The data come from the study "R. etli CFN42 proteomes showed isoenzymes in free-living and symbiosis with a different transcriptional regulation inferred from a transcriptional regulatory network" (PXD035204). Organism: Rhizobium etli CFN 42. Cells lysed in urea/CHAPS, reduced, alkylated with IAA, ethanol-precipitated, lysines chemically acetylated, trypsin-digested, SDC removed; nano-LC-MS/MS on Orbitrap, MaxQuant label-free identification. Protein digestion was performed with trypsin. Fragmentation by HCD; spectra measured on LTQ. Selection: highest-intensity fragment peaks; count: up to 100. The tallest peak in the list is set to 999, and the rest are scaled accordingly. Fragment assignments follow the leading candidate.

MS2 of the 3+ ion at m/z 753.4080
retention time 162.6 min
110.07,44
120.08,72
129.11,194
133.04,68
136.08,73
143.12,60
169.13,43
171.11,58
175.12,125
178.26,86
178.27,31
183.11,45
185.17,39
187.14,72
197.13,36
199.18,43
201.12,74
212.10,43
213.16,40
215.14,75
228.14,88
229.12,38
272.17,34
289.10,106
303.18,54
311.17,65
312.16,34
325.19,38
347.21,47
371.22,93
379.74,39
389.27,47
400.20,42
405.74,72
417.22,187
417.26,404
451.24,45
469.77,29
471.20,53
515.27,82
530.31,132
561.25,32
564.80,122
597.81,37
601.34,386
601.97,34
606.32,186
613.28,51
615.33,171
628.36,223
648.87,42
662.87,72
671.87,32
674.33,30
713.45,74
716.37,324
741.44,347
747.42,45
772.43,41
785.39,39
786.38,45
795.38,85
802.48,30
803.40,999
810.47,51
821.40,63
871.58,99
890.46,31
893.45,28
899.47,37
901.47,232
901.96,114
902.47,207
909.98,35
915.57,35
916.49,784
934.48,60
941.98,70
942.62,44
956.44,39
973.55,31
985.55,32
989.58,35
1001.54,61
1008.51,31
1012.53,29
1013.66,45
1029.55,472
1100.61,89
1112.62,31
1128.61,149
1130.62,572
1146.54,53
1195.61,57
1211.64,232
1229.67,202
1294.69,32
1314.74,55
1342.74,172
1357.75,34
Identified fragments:
ion	m/z
y7	803.40
y8	916.49
y10	1130.62
b3	417.26
y5	601.34
b6	741.44
y6	716.37
b10-H2O	1211.64
b7	901.47
b5	628.36
y3	417.22
b10-H2O++	606.32
b11	1342.74
b10++	615.33
b9	1128.61
y4	530.31
y1	175.12
b9++	564.80
int(C(+57.02)Q)	289.10
b6++	371.22
a9	1100.61
b8++	515.27
int(TL)	215.14
int(VT)	201.12
a6	713.45
int(TL-CO)	187.14
b11-H2O++	662.87
immonium F	120.08
immonium C(cam)	133.04
a11	1314.74
y2	303.18
int(PNLC(+57.02)Q)	613.28
a3	389.27
b7++	451.24
int(VT-H2O)	183.11
y7-NH3	786.38
int(PN)	212.10
y3-NH3	400.20
y7-H2O	785.39
int(LPN)	325.19
int(TL-H2O)	197.13
y12	1357.75
b11++	671.87
y10-H2O	1112.62
Call: RFLPNLC(+57.02)QVTLISDALNQR
Confidence: firm
Lower-ranked matches: none close
Modifications: carbamidomethylation on C7
Monoisotopic mass: 2257.2001 Da
Intensity explained: 67%
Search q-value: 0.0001
Protein's organism: Rhizobium etli
Observed mass: 2257.202 Da
Order taken from the database: R1-L3, P4-N5
Probable co-eluting peptide: VAGFPQEHM(+15.99)LPVLFIEC(+57.02)PR, 3+, precursor 752.72. Ions: b2 171.11, b3 228.14, y2 272.17, y4 561.25, y5 674.33, y6 821.40, y7 934.48